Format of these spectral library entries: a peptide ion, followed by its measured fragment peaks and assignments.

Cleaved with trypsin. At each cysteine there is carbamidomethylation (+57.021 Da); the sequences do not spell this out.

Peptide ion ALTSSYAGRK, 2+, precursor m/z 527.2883
74.061=9.6 "imm(T)"
77.830=1.8
81.623=1.8
84.081=8.7 "imm(K-NH3)"
86.097=34.1 "imm(L/I)"
110.072=24.6
112.087=2.4 "imm(R-NH3)"
115.087=2.7
120.081=2.2
121.610=2.0
129.102=25.9 "y_1-H2O"
130.086=3.3 "y_1-NH3"
136.076=21.1 "imm(Y)"
143.082=5.6
147.113=7.4 "y_1"
157.133=100.0 "a_2"
161.092=6.5 "int TS-CO"
171.077=6.9 "int TS-H2O"
171.113=17.5
175.119=16.3
185.128=69.6 "b_2"
189.087=9.8 "int TS"
193.108=2.6
199.107=14.1
201.123=16.1
203.102=7.5
215.139=7.2 "int LT"
233.129=8.0
240.097=1.9
240.171=2.1
241.154=2.3
258.109=2.3
261.124=1.8
262.151=20.0
268.164=5.8 "b_3-H2O"
273.134=2.7
274.639=5.9
278.150=3.1
286.176=18.7 "b_3"
297.671=2.9 "y_5^2+"
301.128=7.9
302.293=2.6
303.213=5.3 "y_2"
332.180=2.5 "y_6-H2O^2+"
341.185=5.5 "y_6^2+"
341.691=2.5
344.160=7.7
346.161=37.3
352.161=2.8
355.199=6.7 "b_4-H2O"
360.235=12.4 "y_3"
362.172=2.1
384.703=12.9 "y_7^2+"
391.195=6.3
399.243=2.3
412.698=6.7
417.217=10.1
419.207=1.9
419.711=2.3
424.217=2.2
426.221=10.1 "y_8-H2O^2+"
427.243=9.0
427.693=16.6
431.270=18.5 "y_4"
432.683=1.9
435.227=54.7 "y_8^2+"
442.225=2.1 "b_5-H2O"
467.213=2.3
476.218=33.3
482.762=2.7 "y_9-H2O^2+"
491.770=15.1 "y_9^2+"
498.316=22.9
499.239=2.0
504.724=10.3
509.275=7.0
517.743=7.1
518.288=28.4
519.282=6.4
554.256=31.7
594.335=23.1 "y_5"
640.303=3.5
661.328=1.9
681.368=31.2 "y_6"
691.316=35.8
700.351=7.4
701.356=8.1
722.305=2.1
723.333=2.1
733.351=1.8 "b_8-H2O"
741.351=7.0
767.454=1.8
768.400=51.3 "y_7"
824.387=5.7
825.401=2.8
851.439=3.0 "y_8-H2O"
852.428=2.3 "y_8-NH3"
854.379=23.7
869.448=72.8 "y_8"
869.638=3.1
951.431=2.1
How sure: confident, 99%

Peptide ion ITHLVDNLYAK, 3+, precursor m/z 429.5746
98.985=6.2
101.071=9.3
102.055=9.5
104.053=10.6
110.071=18.2 "imm(H)"
115.087=3.9
120.081=34.0
129.102=56.8 "y_1-H2O"
130.086=19.6 "y_1-NH3"
136.076=28.2 "imm(Y)"
143.118=11.4
147.113=43.7 "y_1"
149.044=5.0
155.118=5.5
157.134=7.4
167.055=12.1
169.134=4.2
171.112=7.1
171.149=10.5
173.128=100.0
175.119=20.4
178.049=3.9
183.113=6.0
183.149=4.7
185.129=7.7
185.164=16.8
186.087=5.0
186.124=3.9
187.108=4.5
187.144=8.9 "a_2"
195.087=4.1
197.129=7.5 "b_2-H2O"
199.180=9.7
200.139=11.5 "y_2-H2O"
201.123=40.5 "y_2-NH3"
204.134=5.0
207.112=7.7
208.953=5.4
213.160=8.6
215.139=15.2 "b_2"
218.150=23.8 "y_2"
219.150=5.3
228.134=5.1
229.118=5.4
239.114=16.4
243.134=4.9
244.165=4.6
251.150=5.4
260.197=4.5
262.140=9.3
268.682=6.1
285.194=4.2
288.203=6.2
304.161=20.2
317.219=4.6
322.679=6.8
326.242=4.1
333.177=11.3
334.187=5.8 "b_3-H2O"
341.018=7.9
352.198=16.7 "b_3"
359.028=75.5
380.186=8.0
381.213=24.1 "y_3"
407.712=5.1
408.215=5.5
419.187=8.6
420.205=4.4
446.263=14.4
451.264=4.8 "int THLV"
465.279=5.3 "b_4"
473.308=8.3
494.294=5.6 "y_4"
502.297=12.8
503.271=6.5
522.268=5.5
532.273=13.7
540.276=5.8
541.280=8.2
547.295=4.5
559.346=18.8
566.292=5.2
578.800=6.0 "y_10-NH3^2+"
579.310=5.2
587.312=5.9 "y_10^2+"
630.363=4.7
631.346=6.4
635.349=4.7
644.363=4.4
645.361=5.5
654.373=5.1
658.414=55.5
672.406=10.8
679.376=4.8 "b_6"
723.367=3.9 "y_6"
743.455=5.9
745.398=5.0
793.420=8.0 "b_7"
814.418=5.0
935.520=6.9 "y_8"
How sure: confident, 99%

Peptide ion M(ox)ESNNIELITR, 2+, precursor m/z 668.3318
101.071=16.3
102.055=13.4 "imm(E)"
110.072=25.9
120.081=47.9
129.102=100.0
130.086=17.7
133.043=5.0
136.076=54.8
143.118=13.8
147.112=39.0
155.081=6.1
157.097=12.2
157.133=30.2
159.076=8.8
160.042=5.1
171.112=9.2
171.149=31.5
173.091=10.2
173.128=14.4
175.119=40.6 "y_1"
178.053=57.0
183.149=5.9
185.093=17.6
185.128=20.6
185.165=18.2
187.143=10.0
199.144=13.2
199.180=28.9
200.102=4.9
201.086=9.3
201.123=16.7
204.134=5.5
207.111=8.9
210.025=14.9
213.086=9.7 "b_2-CH4SO"
213.158=8.7
215.139=22.2
216.097=11.1
226.118=10.3
227.176=17.7
228.134=9.1
234.145=9.2
242.149=12.2
243.133=20.0
244.129=5.4
246.155=5.8
249.091=33.7 "a_2"
249.158=9.9
258.157=12.1 "y_2-H2O"
259.074=12.3 "b_2-H2O"
269.123=14.1
276.166=29.6 "y_2"
277.085=28.9 "b_2"
289.161=5.4
314.170=5.8
359.027=14.6
364.116=5.1 "b_3"
389.256=16.7 "y_3"
439.100=13.5
453.708=12.5
455.081=5.5
466.237=10.4
478.267=14.8 "y_8-NH3^2+"
502.334=18.9 "y_4"
583.339=9.8
595.279=11.1
599.804=10.4
611.845=9.5
631.379=40.9 "y_5"
650.321=5.0
659.341=5.6
659.820=12.8 "p-NH3^2+"
660.356=25.6
664.368=5.7
696.337=10.8
706.355=14.6
708.370=8.7
744.457=14.6 "y_6"
775.430=5.6
817.470=9.9
819.444=19.7
820.435=15.6
833.409=12.7
836.410=10.5
842.414=4.9
857.916=5.7
858.486=15.8
889.911=9.6
905.403=10.0
906.406=20.7
955.534=43.8 "y_8-NH3"
972.549=22.2 "y_8"
973.532=5.1
990.517=5.1
1021.478=5.4
1022.502=5.7
1051.569=12.0
1059.576=44.6 "y_9"
1136.526=22.1
1188.629=5.4 "y_10"
How sure: confident, 99%

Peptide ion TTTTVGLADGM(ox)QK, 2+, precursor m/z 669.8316
101.071=4.3 "imm(Q)"
107.733=3.7
110.071=17.0
120.081=5.6
129.102=55.6 "y_1-H2O"
130.087=26.2 "y_1-NH3"
133.043=3.2
136.076=22.4
143.118=3.6
147.112=29.8 "y_1"
157.097=13.1
157.134=5.5
167.054=3.9
171.112=3.6
173.092=5.6
173.128=5.9
175.107=23.5 "a_2"
175.120=17.9
185.092=39.6 "b_2-H2O"
185.165=13.7
186.088=14.3
192.459=3.6
198.088=4.3
200.139=4.1
203.102=36.2 "b_2"
213.159=6.4
216.098=6.0
229.093=6.4
232.140=5.1
235.109=5.7
237.123=41.7
240.094=3.3
240.133=8.3
244.165=4.2
255.145=4.6
258.143=4.2 "y_2-NH3"
263.102=7.2
265.118=34.2
268.130=5.6
272.171=30.3
283.138=4.9
284.159=18.4
286.139=29.8 "b_3-H2O"
299.170=13.5
304.154=3.5 "b_3"
341.182=5.0
345.224=4.2
355.070=5.2
359.028=20.6
361.023=24.4
369.174=30.7
373.207=5.5
387.186=36.0 "b_4-H2O"
396.158=6.8
405.198=3.9 "b_4"
414.244=6.6
415.233=4.0
450.236=14.1
468.241=18.6
471.256=18.8
479.225=23.6 "y_4"
482.237=3.3
486.252=15.3 "b_5-H2O"
493.244=3.6
501.277=7.5
505.253=6.4
530.265=20.7
537.273=20.3
545.341=13.5
594.254=19.2 "y_5"
601.295=18.1 "y_6-CH4SO"
604.325=4.0
620.315=4.1
630.825=3.5
631.312=4.0
637.813=4.2
652.336=6.7
659.837=4.4
660.322=14.7
665.290=47.4 "y_6"
675.362=4.9
714.375=5.5 "y_7-CH4SO"
735.304=4.2
757.417=23.2
771.395=42.2 "y_8-CH4SO"
778.371=7.1 "y_7"
784.431=48.3
835.394=100.0 "y_8"
859.869=3.7
870.464=4.5 "y_9-CH4SO"
871.458=18.8
895.403=7.2
895.880=4.3
934.469=36.0 "y_9"
942.498=17.6
1012.484=4.1
1035.508=15.4 "y_10"
1072.574=5.8
1073.541=20.3
1136.552=17.2 "y_11"
How sure: confident, 99%